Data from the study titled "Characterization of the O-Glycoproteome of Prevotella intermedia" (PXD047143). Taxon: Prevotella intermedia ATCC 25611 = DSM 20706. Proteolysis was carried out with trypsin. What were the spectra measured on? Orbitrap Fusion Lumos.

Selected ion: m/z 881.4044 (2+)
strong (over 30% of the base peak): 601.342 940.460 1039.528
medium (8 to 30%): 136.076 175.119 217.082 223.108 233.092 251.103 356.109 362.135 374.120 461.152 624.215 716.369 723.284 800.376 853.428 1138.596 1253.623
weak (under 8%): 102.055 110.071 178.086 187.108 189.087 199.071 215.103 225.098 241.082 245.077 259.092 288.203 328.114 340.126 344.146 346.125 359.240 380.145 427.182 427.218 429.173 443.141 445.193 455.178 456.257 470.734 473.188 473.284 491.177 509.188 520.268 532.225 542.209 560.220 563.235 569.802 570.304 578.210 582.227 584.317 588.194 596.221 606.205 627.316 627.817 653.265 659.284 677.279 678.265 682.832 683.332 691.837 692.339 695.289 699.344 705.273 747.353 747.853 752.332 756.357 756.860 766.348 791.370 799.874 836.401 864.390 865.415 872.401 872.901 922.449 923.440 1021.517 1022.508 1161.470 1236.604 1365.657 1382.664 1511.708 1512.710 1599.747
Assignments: 175.119 y1 +R | 288.203 y2 +I | 359.240 y3 +A | 473.284 y4 +N | 601.342 y5 +Q | 716.369 y6 +D | 853.428 y7 +H | 427.218 y7^2 | 940.460 y8 +S | 470.734 y8^2 | 1039.528 y9 +V | 520.268 y9^2 | 1138.596 y10 +V | 569.802 y10^2 | 1253.623 y11 +D | 627.316 y11^2 | 1382.664 y12 +E | 691.837 y12^2 | 1511.708 y13 +E | 756.357 y13^2 | 799.874 y14^2 +S | 251.103 b2 +YS | 380.145 b3 +E | 509.188 b4 +E | 624.215 b5 +D | 723.284 b6 +V | 1161.470 b10 | 456.257 y4-NH3 | 584.317 y5-NH3 | 699.344 y6-NH3 | 836.401 y7-NH3 | 922.449 y8-H2O | 923.440 y8-NH3 | 1021.517 y9-H2O | 1022.508 y9-NH3 | 1236.604 y11-NH3 | 682.832 y12-H2O^2 | 747.353 y13-H2O^2 | 233.092 b2-H2O | 362.135 b3-H2O | 491.177 b4-H2O | 606.205 b5-H2O | 705.273 b6-H2O | 223.108 a2 | 596.221 a5 | 695.289 a6 | 872.401 prec-H2O^2 | 872.901 prec-NH3^2 | 187.108 int VS | 189.087 int SE-CO | 199.071 int SE-H2O | 215.103 int DV | 217.082 int SE | 225.098 int SH | 241.082 int EE-H2O | 245.077 int ED | 259.092 int EE | 328.114 int SEE-H2O | 340.126 int SHD | 344.146 int EDV | 346.125 int SEE | 356.109 int EED-H2O | 374.120 int EED | 429.173 int DQNA | 461.152 int SEED | 473.188 int EEDV | 102.055 imm E | 110.071 imm H | 136.076 imm Y | 570.304 y10^2 13C | 683.332 y12-H2O^2 13C | 692.339 y12^2 13C | 747.853 y13-H2O^2 13C | 756.860 y13^2 13C | 800.376 y14^2 13C | 1512.710 y13 13C
Best candidate: YSEEDVVSHDQNAIR
Reliability: 0.99
Mods: none
Molecular formula: C73H112N22O29
Theoretical neutral mass: 1760.7966 Da
Error: -1.3 ppm
Explained intensity: 91%
Bonds covered: 14 of 14
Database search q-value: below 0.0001
Protein match: Thymidine kinase (tdk, A0A2A6EC20)
Location: 57-71
Organism: Prevotella intermedia
Observed mass: 1760.794 Da